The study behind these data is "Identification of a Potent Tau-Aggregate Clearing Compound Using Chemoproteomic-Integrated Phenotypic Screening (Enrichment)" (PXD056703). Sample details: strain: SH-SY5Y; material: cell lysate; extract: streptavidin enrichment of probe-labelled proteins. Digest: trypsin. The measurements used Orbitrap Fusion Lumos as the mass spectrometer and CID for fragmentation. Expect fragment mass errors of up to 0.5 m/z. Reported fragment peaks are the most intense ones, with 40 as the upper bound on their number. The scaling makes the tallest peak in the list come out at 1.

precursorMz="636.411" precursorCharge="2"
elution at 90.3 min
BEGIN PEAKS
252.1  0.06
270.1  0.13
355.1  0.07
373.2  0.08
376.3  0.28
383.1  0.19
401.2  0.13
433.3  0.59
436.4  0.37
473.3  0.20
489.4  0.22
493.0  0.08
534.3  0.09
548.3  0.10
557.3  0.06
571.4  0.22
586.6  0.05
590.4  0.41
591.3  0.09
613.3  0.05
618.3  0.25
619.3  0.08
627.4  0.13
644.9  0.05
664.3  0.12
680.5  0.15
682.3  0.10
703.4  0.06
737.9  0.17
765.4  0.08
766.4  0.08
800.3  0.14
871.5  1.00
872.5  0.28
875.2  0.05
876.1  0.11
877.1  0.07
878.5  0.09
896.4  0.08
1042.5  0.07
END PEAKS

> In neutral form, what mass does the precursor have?
First m/z − 1.00728, then × 2: 1270.807 Da.

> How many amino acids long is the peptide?
Residues: 10.

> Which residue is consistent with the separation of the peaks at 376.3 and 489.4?
With a residue mass of 113.1, leucine or isoleucine (L/I) matches the gap of 113.1.

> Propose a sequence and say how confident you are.
VSTLPAITLK[TMT6plex]
Chance of being right: 99%
Other possibilities: none close

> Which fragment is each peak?
376.3: y1
489.4: y2
590.4: y3
703.4: y4
871.5: y6
436.4: y6++
493.0: y7++
401.2: b4
682.3: b7
896.4: b9
534.3: y8-H2O++
270.1: b3-H2O
383.1: b4-H2O
664.3: b7-H2O
765.4: b8-H2O
878.5: b9-H2O
373.2: a4
627.4: precursor-H2O++
591.3: y3 isotope
872.5: y6 isotope

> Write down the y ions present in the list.
y1, y2, y3, y4, y6 and y7.

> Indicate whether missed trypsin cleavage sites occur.
Missed sites: 0.

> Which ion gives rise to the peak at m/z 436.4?
Assignment for m/z 436.4: y6++, i.e. the last 6 residues (PAITLK), charge 2+.